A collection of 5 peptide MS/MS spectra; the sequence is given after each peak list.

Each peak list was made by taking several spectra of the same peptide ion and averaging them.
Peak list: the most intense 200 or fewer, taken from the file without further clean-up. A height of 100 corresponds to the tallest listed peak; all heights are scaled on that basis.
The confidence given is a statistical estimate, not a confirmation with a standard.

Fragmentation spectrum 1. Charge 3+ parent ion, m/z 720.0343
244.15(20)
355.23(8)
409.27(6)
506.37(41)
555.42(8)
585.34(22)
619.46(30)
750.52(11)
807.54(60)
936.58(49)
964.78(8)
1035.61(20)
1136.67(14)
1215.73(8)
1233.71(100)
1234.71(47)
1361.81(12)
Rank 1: DPENEVIKPTVEGMISIMR
P(correct): 99%
Next best: none close
Modifications: none
Monoisotopic mass: 2157.0810 Da
Explained intensity: 91%
Protein match: Dihydroflavonol 4-reductase (A1, P51108)
Peak labels:
y4: 506.37
y5: 619.46
y6: 750.52
y7: 807.54
y8: 936.58
y9: 1035.61
y10: 1136.67
y11: 1233.71
y12: 1361.81
b5: 585.34
y11-H2O: 1215.73
y17-H2O²⁺: 964.78
y11 13C: 1234.71

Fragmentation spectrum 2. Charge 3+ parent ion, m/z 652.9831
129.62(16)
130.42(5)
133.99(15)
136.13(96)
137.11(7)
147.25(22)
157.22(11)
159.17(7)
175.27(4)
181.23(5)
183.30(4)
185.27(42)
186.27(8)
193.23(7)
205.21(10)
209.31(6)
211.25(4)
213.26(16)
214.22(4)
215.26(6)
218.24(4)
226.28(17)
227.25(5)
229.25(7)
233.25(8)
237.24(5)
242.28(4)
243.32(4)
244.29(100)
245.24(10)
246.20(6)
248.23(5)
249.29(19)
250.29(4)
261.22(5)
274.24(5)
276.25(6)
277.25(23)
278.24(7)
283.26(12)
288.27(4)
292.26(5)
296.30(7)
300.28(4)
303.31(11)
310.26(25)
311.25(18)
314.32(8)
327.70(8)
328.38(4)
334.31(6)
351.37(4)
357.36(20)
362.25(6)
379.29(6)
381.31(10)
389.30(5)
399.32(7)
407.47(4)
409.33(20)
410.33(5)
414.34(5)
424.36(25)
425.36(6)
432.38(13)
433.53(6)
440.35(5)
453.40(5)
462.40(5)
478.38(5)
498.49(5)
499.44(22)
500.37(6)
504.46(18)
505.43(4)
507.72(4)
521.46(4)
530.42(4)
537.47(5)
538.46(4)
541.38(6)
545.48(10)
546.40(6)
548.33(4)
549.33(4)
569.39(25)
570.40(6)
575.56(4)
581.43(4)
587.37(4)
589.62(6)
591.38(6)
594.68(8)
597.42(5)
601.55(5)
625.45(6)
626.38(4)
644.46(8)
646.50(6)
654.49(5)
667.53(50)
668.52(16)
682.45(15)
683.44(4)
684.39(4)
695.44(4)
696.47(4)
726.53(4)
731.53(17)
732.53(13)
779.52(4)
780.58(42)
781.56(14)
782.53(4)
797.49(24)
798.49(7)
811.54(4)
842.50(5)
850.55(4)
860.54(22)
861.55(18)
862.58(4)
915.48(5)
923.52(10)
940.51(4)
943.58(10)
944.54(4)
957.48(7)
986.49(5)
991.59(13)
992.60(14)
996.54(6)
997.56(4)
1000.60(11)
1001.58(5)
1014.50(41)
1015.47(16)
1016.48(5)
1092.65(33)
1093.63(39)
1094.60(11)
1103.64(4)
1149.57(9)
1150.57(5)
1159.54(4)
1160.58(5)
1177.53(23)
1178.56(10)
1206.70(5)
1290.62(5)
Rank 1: ATHVC(+57.02)LDC(+57.02)GYIYFLPK
P(correct): 99%
Next best: none close
Modifications: carbamidomethylation on C5 and carbamidomethylation on C8
Monoisotopic mass: 1955.9274 Da
Explained intensity: 42%
Peak labels:
y1: 147.25
y2: 244.29
y3: 357.36
y4: 504.46
y5: 667.53
y6: 780.58
y8: 1000.60
b3: 310.26
b4: 409.33
b4²⁺: 205.21
b5: 569.39
b6: 682.45
b7: 797.49
b8: 957.48
b9: 1014.50
b10: 1177.53
b11: 1290.62
y2-H2O: 226.28
b3-H2O: 292.26
a4: 381.31
y7 or y15²⁺: 943.58
immonium Y: 136.13
b4 13C: 410.33
y4 13C: 505.43
b5 13C: 570.40
y5 13C: 668.52
b6 13C: 683.44
y6 13C: 781.56
b7 13C: 798.49
y8 13C: 1001.58
b9 13C: 1015.47
b10 13C: 1178.56

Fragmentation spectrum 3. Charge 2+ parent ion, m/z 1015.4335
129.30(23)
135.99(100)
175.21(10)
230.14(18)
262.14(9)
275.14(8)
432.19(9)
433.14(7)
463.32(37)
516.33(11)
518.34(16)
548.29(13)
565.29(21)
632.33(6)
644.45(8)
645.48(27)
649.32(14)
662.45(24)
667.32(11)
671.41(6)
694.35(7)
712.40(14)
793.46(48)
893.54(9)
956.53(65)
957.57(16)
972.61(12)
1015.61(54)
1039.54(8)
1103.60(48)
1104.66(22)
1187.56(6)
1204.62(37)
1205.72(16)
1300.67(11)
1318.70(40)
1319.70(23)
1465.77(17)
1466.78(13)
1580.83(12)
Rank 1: DGYNDFNTFYMQAASGTK
P(correct): 99%
Next best: none close
Modifications: none
Monoisotopic mass: 2028.8524 Da
Explained intensity: 80%
Peak labels:
y5: 463.32
y7: 662.45
y8: 793.46
y9: 956.53
y10: 1103.60
y11: 1204.62
y12: 1318.70
y13: 1465.77
y14: 1580.83
b5: 565.29
b6: 712.40
y1-H2O: 129.30
y2-H2O: 230.14
y6-H2O: 516.33
y7-H2O: 644.45
y7-NH3: 645.48
y11-NH3: 1187.56
y12-H2O: 1300.67
b4-H2O: 432.19
b5-NH3: 548.29
b6-H2O: 694.35
immonium Y: 135.99
y9 13C: 957.57
y10 13C: 1104.66
y11 13C: 1205.72
y12 13C: 1319.70
y13 13C: 1466.78

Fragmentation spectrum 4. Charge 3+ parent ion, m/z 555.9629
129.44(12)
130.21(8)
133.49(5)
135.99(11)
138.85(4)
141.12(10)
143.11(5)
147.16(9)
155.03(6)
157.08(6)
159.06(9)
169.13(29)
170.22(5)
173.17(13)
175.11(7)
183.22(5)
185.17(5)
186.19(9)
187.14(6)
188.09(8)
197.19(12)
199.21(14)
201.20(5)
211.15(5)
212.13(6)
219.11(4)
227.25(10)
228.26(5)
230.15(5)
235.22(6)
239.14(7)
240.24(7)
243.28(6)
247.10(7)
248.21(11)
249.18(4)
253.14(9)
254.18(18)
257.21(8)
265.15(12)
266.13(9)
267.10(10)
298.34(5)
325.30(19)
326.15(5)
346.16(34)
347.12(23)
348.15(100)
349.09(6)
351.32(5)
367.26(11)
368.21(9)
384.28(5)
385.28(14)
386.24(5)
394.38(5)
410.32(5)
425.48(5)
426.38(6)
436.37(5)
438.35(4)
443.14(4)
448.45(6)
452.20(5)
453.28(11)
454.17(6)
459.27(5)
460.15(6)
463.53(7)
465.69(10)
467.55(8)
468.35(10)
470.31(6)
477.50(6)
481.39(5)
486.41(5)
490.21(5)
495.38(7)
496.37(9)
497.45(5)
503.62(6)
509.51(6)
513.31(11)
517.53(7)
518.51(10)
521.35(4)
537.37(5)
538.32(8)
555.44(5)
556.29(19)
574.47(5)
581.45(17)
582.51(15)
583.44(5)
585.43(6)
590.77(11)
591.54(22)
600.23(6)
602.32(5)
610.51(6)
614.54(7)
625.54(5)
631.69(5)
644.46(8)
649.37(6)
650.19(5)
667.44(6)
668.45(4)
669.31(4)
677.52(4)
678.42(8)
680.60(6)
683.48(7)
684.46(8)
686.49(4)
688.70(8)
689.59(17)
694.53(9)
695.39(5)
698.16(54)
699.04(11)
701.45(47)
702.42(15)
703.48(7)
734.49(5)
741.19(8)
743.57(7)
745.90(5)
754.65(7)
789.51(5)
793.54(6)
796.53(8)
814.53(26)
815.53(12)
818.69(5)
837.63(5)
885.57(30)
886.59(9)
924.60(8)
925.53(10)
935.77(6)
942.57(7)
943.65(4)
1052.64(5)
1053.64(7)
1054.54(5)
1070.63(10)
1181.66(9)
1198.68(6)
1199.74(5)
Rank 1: ASLPVQQQLGMQHTK
P(correct): 99%
Next best: none close
Modifications: none
Monoisotopic mass: 1664.8668 Da
Explained intensity: 23%
Peak labels:
y1: 147.16
y2: 248.21
y3: 385.28
y4: 513.31
y5: 644.46
y6: 701.45
y7: 814.53
y8: 942.57
y9: 1070.63
y10: 1198.68
y12²⁺: 698.16
b2: 159.06
b5: 468.35
y3-H2O: 367.26
y4-NH3: 496.37
y6-NH3: 684.46
b2-H2O: 141.12
b3-H2O: 254.18
y3 13C: 386.24
y6 13C: 702.42
y7 13C: 815.53
y8 13C: 943.65
y10 13C: 1199.74

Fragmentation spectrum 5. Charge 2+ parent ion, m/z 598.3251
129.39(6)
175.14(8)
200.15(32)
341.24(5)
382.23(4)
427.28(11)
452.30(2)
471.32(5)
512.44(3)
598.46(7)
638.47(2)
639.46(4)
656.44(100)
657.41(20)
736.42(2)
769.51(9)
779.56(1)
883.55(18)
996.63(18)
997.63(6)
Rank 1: AQLNIPAPDTR
P(correct): 99%
Next best: none close
Modifications: none
Monoisotopic mass: 1194.6357 Da
Explained intensity: 89%
Peak labels:
y1: 175.14
y6: 656.44
y7: 769.51
y8: 883.55
y9: 996.63
b2: 200.15
b4: 427.28
y4-NH3: 471.32
y6-H2O: 638.47
y6-NH3: 639.46
a5: 512.44
y6 13C: 657.41
y9 13C: 997.63

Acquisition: The material is from Zea mays. Fragmentation type: HCD. Fragment masses are of low resolution, good to about 0.5 m/z.